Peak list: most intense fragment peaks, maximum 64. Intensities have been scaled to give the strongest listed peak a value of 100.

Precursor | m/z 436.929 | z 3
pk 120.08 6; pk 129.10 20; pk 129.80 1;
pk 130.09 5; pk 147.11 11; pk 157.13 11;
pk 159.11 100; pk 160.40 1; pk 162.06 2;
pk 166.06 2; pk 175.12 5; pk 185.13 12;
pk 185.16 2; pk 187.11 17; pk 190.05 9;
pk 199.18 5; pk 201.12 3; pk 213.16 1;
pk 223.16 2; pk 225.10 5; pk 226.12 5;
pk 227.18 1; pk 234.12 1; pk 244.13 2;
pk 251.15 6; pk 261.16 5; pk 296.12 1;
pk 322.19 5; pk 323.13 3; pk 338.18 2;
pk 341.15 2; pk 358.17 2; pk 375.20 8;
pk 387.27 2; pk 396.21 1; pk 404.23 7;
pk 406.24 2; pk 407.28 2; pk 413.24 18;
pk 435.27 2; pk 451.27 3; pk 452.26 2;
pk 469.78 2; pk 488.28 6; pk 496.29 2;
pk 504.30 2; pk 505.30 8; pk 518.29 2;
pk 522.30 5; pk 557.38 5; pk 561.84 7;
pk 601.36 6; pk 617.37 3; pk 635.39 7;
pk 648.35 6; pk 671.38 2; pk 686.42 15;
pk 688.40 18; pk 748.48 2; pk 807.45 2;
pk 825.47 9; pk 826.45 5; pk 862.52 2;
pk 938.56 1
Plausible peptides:
* SVIALHSLINNK | 0.99
PTMs: none
Formula: C58H101N17O17
Calculated monoisotopic mass: 1307.7561 Da
Share of listed intensity explained: 76%
Cleavages seen: 10 of 11
Residues the ladder does not order: S1-V2
Annotated peaks: 159.11 -> a2, 129.10 -> y1-18, 688.40 -> y6, 413.24 -> y7(2+), 187.11 -> b2, 185.13 -> int(IA), 147.11 -> y1, 157.13 -> int(IA-28), 825.47 -> y7, 375.20 -> y3, 505.30 -> y9(2+), 561.84 -> y10(2+), 404.23 -> y7-18(2+), 601.36 -> y5, 488.28 -> y4, 251.15 -> int(LH), 130.09 -> y1-17, 225.10 -> int(HS), 322.19 -> int(ALH), 261.16 -> y2, 199.18 -> int(LI-28), 201.12 -> int(SL), 451.27 -> int(LHSL), 244.13 -> y2-17, 338.18 -> int(LHS), 223.16 -> int(LH-28), 469.78 -> y8(2+), 807.45 -> y7-18, 358.17 -> y3-17, 496.29 -> y9-18(2+), 185.16 -> int(VI-28), 671.38 -> y6-17, 213.16 -> int(VI), 938.56 -> y8, 227.18 -> int(LI)

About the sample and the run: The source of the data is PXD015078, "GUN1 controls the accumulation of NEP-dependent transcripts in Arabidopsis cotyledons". Sample source (organism): Arabidopsis thaliana. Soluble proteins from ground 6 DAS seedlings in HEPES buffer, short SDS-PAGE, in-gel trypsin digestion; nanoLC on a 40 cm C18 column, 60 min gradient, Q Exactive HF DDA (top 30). The sample: strain: Col-0; genotype: wild type; material: seedlings (cotyledons); treatment: lincomycin; time: 6 days after sowing; extract: soluble protein fraction. Protein cleavage by trypsin.